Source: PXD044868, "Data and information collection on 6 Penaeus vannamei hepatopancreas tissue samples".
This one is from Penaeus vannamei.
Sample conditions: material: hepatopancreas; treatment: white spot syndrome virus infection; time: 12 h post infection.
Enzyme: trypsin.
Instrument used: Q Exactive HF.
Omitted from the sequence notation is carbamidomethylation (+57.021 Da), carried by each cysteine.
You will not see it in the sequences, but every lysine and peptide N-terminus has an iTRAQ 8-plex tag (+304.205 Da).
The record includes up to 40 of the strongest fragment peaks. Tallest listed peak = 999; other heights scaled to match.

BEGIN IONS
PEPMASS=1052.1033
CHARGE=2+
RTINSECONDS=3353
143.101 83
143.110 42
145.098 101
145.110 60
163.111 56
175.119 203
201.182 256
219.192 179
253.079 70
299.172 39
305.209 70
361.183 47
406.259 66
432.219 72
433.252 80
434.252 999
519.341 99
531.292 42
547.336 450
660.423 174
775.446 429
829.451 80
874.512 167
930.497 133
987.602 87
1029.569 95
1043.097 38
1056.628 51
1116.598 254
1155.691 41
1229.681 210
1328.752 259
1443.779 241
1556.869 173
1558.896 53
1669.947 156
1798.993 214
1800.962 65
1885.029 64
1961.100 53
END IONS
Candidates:
  EIIDVLSVTGLQVAGER	0.99
Chemical formula: C85[13C]7H159N24[15N]O30
Precursor mass error: +1.5 ppm
Bonds covered: 13 of 16
Protein match: Signal recognition particle 19 kDa protein (C7M84_003793, A0A423TM75)
Stretches of unproven order: G10-Q12, G15-E16
Peak assignments:
175.119,y1
299.172,internal GLQ
361.183,y3
406.259,a1
432.219,y4
434.252,b1
519.341,a2
531.292,y5
547.336,b2
660.423,b3
775.446,b4
829.451,y8
874.512,b5
930.497,y9
987.602,b6
1029.569,y10
1043.097,precursor-H2O²⁺
1056.628,b7-H2O
1116.598,y11
1155.691,b8-H2O
1229.681,y12
1328.752,y13
1443.779,y14
1556.869,y15
1669.947,y16